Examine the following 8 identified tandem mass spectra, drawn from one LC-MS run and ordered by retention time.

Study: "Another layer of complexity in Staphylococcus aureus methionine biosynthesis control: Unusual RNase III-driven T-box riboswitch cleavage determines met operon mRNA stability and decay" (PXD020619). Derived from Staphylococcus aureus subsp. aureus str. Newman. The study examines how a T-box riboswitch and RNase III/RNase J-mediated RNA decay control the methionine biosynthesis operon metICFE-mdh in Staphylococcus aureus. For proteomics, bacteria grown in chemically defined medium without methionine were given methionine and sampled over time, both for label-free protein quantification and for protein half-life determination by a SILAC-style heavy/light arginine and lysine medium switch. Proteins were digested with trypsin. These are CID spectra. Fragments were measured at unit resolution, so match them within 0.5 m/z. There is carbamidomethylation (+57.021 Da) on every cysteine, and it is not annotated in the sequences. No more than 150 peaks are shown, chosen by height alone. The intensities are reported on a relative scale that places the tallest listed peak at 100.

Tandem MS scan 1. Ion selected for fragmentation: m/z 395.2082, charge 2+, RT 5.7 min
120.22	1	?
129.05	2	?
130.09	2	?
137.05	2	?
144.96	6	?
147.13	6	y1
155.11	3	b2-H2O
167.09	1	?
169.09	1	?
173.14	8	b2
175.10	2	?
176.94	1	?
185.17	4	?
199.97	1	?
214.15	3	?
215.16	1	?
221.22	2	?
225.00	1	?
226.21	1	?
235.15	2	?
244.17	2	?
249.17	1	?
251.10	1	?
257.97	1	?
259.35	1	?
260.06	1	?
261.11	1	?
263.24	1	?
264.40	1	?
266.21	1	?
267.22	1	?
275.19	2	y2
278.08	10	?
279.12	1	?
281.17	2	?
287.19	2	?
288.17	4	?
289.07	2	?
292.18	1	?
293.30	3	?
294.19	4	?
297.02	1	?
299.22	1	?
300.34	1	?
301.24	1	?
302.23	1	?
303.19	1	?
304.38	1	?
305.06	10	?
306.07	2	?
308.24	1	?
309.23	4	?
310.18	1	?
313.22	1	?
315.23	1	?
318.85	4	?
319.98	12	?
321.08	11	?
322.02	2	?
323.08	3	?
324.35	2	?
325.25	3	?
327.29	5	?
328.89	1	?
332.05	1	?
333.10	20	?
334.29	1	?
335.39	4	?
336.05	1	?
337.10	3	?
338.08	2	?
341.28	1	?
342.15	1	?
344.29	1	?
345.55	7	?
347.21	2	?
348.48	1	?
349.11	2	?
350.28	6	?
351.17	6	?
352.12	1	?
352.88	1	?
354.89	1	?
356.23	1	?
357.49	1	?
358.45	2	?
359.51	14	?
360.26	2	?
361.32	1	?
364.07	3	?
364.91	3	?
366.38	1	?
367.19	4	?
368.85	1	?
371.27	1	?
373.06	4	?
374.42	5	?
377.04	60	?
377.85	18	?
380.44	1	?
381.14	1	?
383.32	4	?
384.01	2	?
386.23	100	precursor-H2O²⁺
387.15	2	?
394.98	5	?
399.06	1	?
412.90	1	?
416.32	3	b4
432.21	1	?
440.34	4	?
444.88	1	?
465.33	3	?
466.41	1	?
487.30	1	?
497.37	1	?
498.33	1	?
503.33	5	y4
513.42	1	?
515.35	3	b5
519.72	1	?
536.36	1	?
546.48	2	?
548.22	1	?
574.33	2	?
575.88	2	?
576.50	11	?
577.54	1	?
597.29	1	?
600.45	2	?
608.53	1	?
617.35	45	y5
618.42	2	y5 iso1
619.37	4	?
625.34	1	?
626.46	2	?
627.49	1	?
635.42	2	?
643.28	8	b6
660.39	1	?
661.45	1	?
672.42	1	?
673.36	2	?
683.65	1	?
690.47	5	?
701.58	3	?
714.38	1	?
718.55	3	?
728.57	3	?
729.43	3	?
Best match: ATNEVQK
ID confidence: confident
Modified residues: none
Monoisotopic mass: 788.4028 Da
Mass error: -1.2 ppm
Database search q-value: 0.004
Observed mass: 788.402 Da
Order not shown by the fragments: A1-T2

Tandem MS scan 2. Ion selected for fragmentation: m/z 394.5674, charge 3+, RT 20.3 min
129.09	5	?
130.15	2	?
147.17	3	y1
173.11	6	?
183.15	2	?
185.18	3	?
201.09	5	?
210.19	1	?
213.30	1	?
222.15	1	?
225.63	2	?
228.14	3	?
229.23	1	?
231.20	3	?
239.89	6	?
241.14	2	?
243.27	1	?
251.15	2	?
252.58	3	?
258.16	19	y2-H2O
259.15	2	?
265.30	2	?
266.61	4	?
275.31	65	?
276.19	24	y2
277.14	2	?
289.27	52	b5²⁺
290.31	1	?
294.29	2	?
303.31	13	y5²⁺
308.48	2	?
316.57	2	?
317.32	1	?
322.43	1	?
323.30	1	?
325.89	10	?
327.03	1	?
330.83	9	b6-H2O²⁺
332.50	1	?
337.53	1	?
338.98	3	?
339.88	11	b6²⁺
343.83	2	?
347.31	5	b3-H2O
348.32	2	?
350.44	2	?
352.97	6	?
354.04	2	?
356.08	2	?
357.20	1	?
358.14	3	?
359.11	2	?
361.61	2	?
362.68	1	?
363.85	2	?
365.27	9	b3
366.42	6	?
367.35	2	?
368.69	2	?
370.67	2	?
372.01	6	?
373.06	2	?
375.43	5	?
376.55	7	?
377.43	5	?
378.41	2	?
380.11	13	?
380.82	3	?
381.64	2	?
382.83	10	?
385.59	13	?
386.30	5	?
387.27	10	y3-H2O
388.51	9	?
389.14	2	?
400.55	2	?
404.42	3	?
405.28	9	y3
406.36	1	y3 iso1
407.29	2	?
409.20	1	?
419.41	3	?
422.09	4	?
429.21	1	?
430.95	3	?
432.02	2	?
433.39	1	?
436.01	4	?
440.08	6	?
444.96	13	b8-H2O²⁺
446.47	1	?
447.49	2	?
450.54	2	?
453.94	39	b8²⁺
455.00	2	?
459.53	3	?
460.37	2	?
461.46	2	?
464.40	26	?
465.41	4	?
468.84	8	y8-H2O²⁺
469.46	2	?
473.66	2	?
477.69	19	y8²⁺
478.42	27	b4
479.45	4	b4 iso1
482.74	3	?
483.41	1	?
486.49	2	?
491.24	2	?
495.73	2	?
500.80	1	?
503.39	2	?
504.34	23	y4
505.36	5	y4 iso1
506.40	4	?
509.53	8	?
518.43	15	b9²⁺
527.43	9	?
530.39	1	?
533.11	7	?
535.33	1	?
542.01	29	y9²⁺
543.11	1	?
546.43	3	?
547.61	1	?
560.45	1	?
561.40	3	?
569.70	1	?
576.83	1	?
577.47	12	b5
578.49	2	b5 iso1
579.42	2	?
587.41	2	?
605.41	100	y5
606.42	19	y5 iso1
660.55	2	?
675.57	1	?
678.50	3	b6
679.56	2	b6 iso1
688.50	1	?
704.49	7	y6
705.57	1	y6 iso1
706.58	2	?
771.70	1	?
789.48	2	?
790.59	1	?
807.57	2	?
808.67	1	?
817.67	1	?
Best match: VKHLVTVEEK
ID confidence: confident
Modified residues: none
Monoisotopic mass: 1180.6816 Da
Mass error: -1.0 ppm
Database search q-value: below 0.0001
Observed mass: 1180.680 Da
Order not shown by the fragments: none

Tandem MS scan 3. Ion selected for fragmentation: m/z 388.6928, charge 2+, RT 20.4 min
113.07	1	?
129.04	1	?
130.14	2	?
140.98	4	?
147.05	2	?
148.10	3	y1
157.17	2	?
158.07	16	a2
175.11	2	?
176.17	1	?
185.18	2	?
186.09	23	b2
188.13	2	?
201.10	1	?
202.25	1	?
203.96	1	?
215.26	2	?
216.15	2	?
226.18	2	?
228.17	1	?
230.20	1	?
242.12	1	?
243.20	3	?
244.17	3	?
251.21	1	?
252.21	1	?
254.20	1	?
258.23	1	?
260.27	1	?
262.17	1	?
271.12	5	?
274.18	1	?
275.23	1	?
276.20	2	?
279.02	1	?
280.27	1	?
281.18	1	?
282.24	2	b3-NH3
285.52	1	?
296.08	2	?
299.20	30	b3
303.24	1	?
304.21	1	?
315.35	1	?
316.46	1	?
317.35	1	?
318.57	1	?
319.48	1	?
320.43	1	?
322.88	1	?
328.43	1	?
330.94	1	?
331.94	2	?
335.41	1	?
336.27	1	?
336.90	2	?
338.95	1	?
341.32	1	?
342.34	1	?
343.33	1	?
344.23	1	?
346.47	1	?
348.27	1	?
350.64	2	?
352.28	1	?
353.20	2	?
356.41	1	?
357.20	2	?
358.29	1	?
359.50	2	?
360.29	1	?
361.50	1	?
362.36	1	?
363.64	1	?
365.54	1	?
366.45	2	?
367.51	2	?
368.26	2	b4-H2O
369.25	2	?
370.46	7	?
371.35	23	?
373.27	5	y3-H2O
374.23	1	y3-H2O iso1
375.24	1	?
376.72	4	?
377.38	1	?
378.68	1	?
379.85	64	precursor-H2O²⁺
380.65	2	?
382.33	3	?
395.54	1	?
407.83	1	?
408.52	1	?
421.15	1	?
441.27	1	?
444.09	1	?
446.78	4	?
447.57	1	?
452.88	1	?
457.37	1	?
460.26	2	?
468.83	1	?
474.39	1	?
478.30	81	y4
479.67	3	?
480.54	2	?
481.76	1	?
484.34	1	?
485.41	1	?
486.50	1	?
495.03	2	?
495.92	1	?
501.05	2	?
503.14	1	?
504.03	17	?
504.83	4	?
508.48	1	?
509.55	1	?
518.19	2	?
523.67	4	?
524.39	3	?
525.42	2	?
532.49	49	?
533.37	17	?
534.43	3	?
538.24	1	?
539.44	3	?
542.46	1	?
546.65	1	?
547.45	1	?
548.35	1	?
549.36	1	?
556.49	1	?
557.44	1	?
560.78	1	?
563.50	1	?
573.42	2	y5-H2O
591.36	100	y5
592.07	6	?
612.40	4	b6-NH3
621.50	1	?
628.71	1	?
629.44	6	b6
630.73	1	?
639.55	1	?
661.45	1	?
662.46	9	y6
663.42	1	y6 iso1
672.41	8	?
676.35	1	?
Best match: NALSDKE
ID confidence: probable
Modified residues: none
Monoisotopic mass: 775.3712 Da
Mass error: -0.2 ppm
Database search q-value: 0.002
Observed mass: 775.371 Da
Order not shown by the fragments: S4-K6

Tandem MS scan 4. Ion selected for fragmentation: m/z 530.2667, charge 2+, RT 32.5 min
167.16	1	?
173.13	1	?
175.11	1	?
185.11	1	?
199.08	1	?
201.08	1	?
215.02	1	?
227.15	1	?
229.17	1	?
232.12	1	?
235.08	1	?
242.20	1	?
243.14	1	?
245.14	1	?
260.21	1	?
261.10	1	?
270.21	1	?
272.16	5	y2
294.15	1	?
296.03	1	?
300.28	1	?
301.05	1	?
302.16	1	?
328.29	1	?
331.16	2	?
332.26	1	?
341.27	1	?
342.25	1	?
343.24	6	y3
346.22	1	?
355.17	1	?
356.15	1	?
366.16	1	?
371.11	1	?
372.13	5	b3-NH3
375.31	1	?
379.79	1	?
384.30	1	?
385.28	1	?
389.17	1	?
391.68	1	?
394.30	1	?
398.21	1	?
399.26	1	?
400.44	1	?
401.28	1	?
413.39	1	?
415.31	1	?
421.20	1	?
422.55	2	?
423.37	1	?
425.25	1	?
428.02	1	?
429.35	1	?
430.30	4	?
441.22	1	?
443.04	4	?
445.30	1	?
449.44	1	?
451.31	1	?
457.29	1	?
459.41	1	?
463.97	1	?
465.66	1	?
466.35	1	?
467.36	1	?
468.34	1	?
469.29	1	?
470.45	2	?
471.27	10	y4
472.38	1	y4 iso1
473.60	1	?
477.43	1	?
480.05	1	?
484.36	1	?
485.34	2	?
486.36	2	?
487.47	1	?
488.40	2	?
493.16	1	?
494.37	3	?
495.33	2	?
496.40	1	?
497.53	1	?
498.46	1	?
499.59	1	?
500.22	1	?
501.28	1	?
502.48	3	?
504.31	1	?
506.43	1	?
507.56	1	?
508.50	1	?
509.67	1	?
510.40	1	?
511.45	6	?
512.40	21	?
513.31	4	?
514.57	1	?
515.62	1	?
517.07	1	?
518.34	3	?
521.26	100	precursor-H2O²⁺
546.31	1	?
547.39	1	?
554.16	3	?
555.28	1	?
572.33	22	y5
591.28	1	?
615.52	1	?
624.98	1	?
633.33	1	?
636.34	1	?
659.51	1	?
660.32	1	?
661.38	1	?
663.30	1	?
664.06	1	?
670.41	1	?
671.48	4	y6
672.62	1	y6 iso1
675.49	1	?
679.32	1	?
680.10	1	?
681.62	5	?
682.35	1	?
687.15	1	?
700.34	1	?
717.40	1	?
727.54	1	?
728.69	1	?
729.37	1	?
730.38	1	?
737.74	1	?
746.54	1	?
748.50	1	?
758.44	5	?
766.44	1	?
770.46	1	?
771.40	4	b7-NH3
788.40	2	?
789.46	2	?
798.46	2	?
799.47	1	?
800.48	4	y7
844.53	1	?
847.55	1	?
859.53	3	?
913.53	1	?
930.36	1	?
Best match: QMEVTQAPR
ID confidence: confident
Modified residues: none
Monoisotopic mass: 1058.5179 Da
Mass error: +0.9 ppm
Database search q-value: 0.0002
Observed mass: 1058.519 Da
Order not shown by the fragments: Q1-M2, P8-R9

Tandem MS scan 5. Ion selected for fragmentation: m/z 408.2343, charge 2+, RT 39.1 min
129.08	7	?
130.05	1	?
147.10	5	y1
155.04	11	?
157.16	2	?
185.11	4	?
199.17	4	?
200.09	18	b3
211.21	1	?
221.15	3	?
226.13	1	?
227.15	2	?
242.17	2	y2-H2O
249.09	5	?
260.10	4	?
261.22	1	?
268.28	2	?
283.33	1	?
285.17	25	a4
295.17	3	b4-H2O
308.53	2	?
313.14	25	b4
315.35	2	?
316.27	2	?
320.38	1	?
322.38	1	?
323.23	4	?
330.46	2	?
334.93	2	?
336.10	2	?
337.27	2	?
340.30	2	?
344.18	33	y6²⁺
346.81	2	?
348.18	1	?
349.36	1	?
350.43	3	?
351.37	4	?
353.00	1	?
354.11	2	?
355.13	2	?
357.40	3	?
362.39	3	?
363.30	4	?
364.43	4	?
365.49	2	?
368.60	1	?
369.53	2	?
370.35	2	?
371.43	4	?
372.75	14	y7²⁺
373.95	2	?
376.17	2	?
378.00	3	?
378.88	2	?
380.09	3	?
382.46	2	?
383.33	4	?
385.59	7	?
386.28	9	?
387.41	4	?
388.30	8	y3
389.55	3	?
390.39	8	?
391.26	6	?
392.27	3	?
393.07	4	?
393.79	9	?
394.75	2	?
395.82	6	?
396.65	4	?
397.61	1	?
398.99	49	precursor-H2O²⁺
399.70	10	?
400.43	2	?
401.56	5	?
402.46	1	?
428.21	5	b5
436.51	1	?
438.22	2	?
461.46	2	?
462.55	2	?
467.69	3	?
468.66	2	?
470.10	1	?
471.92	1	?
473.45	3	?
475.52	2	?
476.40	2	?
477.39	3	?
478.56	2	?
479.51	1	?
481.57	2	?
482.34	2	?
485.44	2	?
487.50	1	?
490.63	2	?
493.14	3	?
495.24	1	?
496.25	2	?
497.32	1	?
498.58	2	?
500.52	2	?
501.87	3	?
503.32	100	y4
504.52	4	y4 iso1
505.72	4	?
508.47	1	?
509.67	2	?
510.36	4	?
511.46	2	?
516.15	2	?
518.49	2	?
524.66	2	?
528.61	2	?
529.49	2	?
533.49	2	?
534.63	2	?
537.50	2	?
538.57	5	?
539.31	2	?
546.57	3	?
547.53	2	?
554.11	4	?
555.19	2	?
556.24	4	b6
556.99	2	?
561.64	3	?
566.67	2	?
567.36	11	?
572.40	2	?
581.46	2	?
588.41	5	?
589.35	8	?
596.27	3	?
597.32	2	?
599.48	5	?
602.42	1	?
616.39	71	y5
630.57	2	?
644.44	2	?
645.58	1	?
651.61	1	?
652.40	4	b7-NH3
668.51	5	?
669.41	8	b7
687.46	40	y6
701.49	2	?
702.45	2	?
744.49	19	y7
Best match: AGAIDQLK
ID confidence: confident
Modified residues: none
Monoisotopic mass: 814.4549 Da
Mass error: -1.0 ppm
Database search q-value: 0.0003
Observed mass: 814.454 Da
Order not shown by the fragments: none

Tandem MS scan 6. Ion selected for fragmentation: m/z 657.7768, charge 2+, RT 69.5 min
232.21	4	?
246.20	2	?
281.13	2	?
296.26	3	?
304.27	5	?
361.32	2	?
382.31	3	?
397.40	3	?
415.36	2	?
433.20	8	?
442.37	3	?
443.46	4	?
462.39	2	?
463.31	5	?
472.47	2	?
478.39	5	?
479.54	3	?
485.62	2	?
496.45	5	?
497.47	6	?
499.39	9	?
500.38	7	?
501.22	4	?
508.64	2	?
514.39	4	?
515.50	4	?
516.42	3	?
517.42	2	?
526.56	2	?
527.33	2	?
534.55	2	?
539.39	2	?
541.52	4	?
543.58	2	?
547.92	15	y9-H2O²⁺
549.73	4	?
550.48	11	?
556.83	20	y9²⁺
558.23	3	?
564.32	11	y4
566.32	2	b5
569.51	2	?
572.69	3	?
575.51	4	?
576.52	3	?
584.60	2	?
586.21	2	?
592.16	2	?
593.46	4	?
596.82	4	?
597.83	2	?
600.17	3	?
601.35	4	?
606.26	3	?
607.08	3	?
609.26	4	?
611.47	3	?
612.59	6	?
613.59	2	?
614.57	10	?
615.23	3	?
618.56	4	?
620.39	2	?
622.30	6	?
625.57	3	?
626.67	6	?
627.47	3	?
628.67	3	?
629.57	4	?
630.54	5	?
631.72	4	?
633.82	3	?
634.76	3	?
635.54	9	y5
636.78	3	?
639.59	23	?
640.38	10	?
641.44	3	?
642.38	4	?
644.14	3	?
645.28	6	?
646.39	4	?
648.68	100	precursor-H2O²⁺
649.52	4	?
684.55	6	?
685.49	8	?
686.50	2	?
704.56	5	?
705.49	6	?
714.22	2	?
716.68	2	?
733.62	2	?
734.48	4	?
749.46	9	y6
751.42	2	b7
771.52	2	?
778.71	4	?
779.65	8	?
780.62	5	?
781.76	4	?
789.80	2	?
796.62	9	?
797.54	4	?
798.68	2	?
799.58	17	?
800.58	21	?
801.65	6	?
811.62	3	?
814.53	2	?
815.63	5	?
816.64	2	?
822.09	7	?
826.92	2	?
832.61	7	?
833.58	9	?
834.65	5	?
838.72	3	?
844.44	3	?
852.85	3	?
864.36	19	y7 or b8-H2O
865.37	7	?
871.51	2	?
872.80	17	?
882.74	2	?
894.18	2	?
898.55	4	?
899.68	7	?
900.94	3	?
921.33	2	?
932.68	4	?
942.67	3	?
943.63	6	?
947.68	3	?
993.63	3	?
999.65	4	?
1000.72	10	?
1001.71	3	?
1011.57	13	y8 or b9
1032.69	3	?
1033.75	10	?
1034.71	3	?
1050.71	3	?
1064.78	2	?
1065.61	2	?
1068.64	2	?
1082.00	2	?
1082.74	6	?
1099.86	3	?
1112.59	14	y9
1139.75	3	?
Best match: AMTFDNAMEER
ID confidence: confident
Modified residues: none
Monoisotopic mass: 1313.5380 Da
Mass error: +0.8 ppm
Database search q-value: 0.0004
Observed mass: 1313.539 Da
Order not shown by the fragments: A1-M2, T3-D5, M8-R11

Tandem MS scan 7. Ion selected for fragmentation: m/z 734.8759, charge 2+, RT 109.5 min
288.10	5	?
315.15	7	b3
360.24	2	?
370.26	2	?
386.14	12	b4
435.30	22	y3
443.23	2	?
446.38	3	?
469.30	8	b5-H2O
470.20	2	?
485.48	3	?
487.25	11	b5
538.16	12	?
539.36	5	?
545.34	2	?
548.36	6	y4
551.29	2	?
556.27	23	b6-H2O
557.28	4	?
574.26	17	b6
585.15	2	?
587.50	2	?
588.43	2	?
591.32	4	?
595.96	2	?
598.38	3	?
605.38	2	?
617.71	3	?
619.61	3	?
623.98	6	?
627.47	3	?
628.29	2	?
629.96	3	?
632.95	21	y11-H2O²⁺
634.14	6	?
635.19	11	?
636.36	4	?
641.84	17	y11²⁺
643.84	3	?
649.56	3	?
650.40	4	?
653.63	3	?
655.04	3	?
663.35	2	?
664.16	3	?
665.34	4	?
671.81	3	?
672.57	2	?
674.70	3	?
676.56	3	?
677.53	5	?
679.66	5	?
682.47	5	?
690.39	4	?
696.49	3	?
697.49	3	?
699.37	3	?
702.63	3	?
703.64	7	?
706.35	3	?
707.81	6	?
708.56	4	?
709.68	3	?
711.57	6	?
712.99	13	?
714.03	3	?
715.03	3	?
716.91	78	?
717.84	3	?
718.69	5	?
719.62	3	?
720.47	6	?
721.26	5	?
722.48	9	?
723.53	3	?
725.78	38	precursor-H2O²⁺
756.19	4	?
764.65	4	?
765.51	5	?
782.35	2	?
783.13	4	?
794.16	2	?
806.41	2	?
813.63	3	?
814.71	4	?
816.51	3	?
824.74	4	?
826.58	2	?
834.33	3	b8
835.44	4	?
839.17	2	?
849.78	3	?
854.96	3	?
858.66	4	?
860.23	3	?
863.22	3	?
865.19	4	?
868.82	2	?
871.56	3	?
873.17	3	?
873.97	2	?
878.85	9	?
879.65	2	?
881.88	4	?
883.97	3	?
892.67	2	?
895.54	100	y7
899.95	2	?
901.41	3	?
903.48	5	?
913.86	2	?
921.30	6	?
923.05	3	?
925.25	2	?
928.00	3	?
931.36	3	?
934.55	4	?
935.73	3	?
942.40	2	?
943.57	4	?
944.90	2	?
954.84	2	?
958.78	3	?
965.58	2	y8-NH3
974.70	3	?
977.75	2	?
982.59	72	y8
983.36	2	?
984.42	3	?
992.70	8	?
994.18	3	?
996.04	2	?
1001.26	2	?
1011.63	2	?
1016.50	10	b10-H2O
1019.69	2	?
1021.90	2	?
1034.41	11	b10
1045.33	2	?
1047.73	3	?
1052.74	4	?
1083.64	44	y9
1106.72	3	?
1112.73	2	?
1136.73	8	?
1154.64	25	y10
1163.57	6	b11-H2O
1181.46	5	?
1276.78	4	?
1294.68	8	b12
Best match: DAQATSPYSIFIR
ID confidence: confident
Modified residues: none
Monoisotopic mass: 1467.7358 Da
Mass error: +1.0 ppm
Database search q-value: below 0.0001
Observed mass: 1467.737 Da
Order not shown by the fragments: D1-A2, P7-Y8, F11-I12

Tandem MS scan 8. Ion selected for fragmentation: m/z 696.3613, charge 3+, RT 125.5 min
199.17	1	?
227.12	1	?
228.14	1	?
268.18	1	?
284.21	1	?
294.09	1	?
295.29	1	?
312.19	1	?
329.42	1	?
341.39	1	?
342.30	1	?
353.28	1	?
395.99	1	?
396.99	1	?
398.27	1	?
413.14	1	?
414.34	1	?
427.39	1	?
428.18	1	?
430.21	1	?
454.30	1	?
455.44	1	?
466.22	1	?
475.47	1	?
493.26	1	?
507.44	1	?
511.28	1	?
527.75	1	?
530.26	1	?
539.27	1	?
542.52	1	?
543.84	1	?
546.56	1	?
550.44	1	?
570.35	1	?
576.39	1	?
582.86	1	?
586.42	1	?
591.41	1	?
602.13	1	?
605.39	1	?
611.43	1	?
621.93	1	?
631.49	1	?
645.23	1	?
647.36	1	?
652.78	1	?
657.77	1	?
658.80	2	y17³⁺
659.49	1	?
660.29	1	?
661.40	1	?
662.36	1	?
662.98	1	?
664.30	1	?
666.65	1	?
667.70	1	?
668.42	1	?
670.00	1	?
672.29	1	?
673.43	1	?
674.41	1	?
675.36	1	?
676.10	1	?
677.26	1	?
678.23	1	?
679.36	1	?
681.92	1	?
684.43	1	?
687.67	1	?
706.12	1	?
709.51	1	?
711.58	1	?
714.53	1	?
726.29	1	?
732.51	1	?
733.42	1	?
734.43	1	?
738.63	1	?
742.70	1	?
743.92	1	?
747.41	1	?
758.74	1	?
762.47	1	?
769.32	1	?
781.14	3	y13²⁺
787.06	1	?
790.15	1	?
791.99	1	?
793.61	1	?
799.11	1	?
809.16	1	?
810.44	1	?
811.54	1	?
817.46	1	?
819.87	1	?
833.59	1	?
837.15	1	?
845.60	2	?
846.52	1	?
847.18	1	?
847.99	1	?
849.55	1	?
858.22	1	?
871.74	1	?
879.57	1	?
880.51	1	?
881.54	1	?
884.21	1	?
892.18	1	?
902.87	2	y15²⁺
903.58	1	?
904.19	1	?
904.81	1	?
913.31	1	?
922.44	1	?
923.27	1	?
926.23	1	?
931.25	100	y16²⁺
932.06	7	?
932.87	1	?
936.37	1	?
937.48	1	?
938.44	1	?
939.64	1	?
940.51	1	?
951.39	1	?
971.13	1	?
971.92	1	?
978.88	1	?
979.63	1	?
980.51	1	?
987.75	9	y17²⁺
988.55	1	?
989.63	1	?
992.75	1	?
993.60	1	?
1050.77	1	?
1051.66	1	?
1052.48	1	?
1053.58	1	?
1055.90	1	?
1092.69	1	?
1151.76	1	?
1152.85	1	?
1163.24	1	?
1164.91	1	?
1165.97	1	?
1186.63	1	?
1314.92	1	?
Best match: IIGNEFVYVFDDEASKLK
ID confidence: probable
Modified residues: none
Monoisotopic mass: 2086.0623 Da
Mass error: -0.1 ppm
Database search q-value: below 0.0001
Observed mass: 2086.062 Da
Order not shown by the fragments: N4-E5, F6-K18